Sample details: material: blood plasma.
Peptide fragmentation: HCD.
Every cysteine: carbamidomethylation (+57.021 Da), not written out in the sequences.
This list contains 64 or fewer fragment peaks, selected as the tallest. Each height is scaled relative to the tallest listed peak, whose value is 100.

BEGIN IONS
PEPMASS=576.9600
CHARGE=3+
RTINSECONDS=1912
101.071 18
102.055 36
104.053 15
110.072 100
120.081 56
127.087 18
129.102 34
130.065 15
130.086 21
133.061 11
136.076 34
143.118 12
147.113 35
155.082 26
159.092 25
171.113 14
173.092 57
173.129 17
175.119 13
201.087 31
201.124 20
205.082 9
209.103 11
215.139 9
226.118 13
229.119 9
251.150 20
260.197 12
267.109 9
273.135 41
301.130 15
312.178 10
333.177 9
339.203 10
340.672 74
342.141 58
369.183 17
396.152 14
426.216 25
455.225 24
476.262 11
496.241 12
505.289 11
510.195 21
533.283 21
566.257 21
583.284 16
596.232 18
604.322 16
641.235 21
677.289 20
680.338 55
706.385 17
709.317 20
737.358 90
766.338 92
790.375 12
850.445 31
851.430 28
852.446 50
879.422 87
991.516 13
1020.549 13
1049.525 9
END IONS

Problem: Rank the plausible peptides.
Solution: AEEEHLGILGPQLHAD - 0.99

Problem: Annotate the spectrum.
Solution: [(110.072, "imm H"), (766.338, "b7"), (737.358, "y7"), (879.422, "b8"), (340.672, "y6(2+)"), (342.141, "y3"), (173.092, "a2"), (680.338, "y6"), (102.055, "imm E"), (850.445, "y8"), (201.087, "b2"), (851.430, "a8"), (155.082, "internal GP"), (455.225, "y4"), (566.257, "y5-NH3"), (251.150, "internal HL"), (709.317, "b6"), (127.087, "internal GP-CO"), (596.232, "b5"), (101.071, "imm Q"), (369.183, "y7(2+)"), (583.284, "y5"), (171.113, "internal LG"), (396.152, "internal EEH"), (1020.549, "y10"), (226.118, "internal PQ"), (143.118, "internal LG-CO"), (209.103, "internal HA"), (476.262, "internal PQLH"), (339.203, "internal PQL"), (267.109, "internal EH"), (1049.525, "b10"), (205.082, "y2")]

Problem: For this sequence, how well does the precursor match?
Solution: A theoretical m/z of 576.9566 puts the error at +6.0 ppm.

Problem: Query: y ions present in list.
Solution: y2, y3, y4, y5, y6, y7, y8 and y10.